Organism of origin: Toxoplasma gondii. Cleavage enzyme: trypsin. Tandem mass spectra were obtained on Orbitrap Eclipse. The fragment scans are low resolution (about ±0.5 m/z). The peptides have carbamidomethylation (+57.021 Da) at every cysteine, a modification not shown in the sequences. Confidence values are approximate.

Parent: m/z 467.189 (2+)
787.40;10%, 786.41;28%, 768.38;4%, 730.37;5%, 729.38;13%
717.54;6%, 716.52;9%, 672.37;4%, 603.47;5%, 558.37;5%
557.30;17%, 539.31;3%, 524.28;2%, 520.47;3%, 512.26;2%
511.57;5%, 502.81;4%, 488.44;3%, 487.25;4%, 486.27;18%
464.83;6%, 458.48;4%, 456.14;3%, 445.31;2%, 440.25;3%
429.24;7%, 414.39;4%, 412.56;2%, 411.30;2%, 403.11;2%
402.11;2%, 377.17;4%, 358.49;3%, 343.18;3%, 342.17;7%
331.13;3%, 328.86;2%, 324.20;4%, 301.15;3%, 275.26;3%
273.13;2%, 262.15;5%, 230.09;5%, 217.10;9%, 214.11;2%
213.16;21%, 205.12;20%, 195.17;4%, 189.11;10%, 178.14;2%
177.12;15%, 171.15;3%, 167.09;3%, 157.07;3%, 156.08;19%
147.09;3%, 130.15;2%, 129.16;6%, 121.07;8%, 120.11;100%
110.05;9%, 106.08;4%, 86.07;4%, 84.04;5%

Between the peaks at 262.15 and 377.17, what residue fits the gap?
The step is 115.02; aspartate (D) has residue mass 115.03 and matches it.

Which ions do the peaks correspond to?
| m/z | ion |
|---|---|
| 110.05 | immonium H |
| 156.08 | y1 |
| 177.12 | a2 |
| 195.17 | y2-H2O |
| 205.12 | b2 |
| 213.16 | y2 |
| 262.15 | b3 |
| 324.20 | y3-H2O |
| 342.17 | y3 |
| 377.17 | b4 |
| 411.30 | y4-H2O |
| 429.24 | y4 |
| 486.27 | y5 |
| 539.31 | y6-H2O |
| 557.30 | y6 |
| 558.37 | y6 iso1 |
| 672.37 | y7 |
| 729.38 | y8 |
| 730.37 | y8 iso1 |
| 768.38 | y9-H2O |
| 786.41 | y9 |
| 787.40 | y9 iso1 |

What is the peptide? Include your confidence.
FGGDAGSEGH
How sure: 0.99

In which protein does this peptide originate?
Transmembrane protein (TGME49_225555, A0A125YN67), residues 58 to 67.

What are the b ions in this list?
b2, b3 and b4.

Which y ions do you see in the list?
y1, y2, y3, y4, y5, y6, y7, y8 and y9.

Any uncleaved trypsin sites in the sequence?
Zero missed sites.